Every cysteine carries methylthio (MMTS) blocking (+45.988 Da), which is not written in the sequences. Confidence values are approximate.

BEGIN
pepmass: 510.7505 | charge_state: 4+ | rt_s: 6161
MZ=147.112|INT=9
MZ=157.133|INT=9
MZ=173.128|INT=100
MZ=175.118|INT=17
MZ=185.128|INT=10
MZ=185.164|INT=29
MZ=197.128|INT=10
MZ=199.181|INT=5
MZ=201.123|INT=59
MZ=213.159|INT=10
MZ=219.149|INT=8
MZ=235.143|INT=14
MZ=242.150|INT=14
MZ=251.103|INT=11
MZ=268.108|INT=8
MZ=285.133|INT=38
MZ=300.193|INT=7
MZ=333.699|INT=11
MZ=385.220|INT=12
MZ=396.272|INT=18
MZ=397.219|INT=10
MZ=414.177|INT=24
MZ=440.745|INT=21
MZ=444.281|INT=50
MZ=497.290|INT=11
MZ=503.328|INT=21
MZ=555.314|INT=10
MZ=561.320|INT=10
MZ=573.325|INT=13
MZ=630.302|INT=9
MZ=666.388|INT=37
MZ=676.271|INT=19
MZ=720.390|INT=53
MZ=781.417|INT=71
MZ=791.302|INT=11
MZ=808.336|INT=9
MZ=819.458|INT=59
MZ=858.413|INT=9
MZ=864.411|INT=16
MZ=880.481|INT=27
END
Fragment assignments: {"781.417": "y6", "285.133": "b2", "666.388": "y5", "880.481": "y7", "414.177": "b3", "503.328": "y4", "440.745": "y7 2+", "676.271": "b5", "175.118": "y1", "242.150": "int(GAL)", "333.699": "y5 2+", "497.290": "y8 2+", "791.302": "b6", "561.320": "y10 2+"}
Likeliest peptide: FHEFDDQGALVDYSLKR [99%]
Mods: none; Explained intensity: 37%; Bonds covered: 11 of 16; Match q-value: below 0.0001; Organism: Saccharomyces cerevisiae

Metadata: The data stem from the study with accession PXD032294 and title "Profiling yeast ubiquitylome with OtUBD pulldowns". The material is from Saccharomyces cerevisiae. Experimental condition: material: whole cell lysate, affinity pulldown eluate; medium: YPD; time: mid-exponential phase. The protease used was trypsin. Recorded on Q Exactive.